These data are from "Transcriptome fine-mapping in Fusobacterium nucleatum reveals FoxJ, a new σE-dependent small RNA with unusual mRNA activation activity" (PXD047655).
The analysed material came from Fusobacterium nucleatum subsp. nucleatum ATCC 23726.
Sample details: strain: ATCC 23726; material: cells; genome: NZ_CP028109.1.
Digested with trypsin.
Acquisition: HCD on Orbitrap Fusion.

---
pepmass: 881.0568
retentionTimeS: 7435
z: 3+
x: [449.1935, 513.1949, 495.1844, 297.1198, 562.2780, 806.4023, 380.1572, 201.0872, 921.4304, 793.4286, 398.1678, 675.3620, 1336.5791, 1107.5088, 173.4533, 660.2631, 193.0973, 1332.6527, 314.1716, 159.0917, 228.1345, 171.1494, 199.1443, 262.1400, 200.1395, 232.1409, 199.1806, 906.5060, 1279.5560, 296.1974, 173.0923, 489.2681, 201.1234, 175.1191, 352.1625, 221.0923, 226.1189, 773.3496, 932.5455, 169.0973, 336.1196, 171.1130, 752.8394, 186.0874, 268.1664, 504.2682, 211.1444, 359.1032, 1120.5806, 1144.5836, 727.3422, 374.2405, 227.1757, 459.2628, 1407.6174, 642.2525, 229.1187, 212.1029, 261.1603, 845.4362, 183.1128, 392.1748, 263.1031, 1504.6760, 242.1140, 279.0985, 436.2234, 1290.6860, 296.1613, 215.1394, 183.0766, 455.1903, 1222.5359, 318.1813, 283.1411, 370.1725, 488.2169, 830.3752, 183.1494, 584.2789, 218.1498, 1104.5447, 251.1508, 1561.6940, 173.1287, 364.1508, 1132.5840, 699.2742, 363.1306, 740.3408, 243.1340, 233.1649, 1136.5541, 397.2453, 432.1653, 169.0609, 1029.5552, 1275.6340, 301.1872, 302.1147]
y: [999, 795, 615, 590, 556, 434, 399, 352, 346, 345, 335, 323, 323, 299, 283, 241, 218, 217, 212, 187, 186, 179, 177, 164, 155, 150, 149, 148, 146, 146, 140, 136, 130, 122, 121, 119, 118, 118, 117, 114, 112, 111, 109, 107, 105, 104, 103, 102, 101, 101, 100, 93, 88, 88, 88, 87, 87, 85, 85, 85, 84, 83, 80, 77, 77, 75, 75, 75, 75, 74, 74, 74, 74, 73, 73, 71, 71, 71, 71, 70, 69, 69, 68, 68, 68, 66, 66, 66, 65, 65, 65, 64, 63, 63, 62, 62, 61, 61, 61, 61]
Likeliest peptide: (pyro)-QGQTDFIGYSGPAGGDWDMLIGC(cam)GR, 99%
Modified residues: cyclisation to pyroglutamate on the N-terminus and carbamidomethylation on C23 | Molecular formula: C114H165N31O38S2 | Theoretical neutral mass: 2640.1373 Da | Matched intensity: 60% | Bonds covered: 22 of 24 | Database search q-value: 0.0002 | From protein: Glutaconate CoA-transferase subunit A (gctA, D5RC25) | Taxon: Fusobacterium nucleatum | Order taken from the database: Q1-G2, Y9-S10
Peak assignments: {"immonium W": 159.0917, "b2": 169.0609, "internal PA": 169.0973, "internal IG": 171.1130, "y1": 175.1191, "internal GQ": 186.0874, "internal GY-CO": 193.0973, "internal LI-CO": 199.1806, "internal GY": 221.0923, "internal GPA": 226.1189, "internal LI": 227.1757, "y2": 232.1409, "internal FI-CO": 233.1649, "internal SGP": 242.1140, "internal FI": 261.1603, "internal DF": 263.1031, "internal GPAG": 283.1411, "b3": 297.1198, "internal DW": 302.1147, "internal FIG": 318.1813, "internal TDF": 364.1508, "a4": 370.1725, "b4-H2O": 380.1572, "y3": 392.1748, "b4": 398.1678, "y4-NH3": 432.1653, "y4": 449.1935, "b5-H2O": 495.1844, "b5": 513.1949, "y5": 562.2780, "b6-H2O": 642.2525, "b6": 660.2631, "y6": 675.3620, "y14++": 752.8394, "b7": 773.3496, "y7": 806.4023, "b8": 830.3752, "y8": 921.4304, "y9": 1107.5088, "y10": 1222.5359, "y11": 1279.5560, "y12": 1336.5791, "y13": 1407.6174, "y14": 1504.6760, "y15": 1561.6940}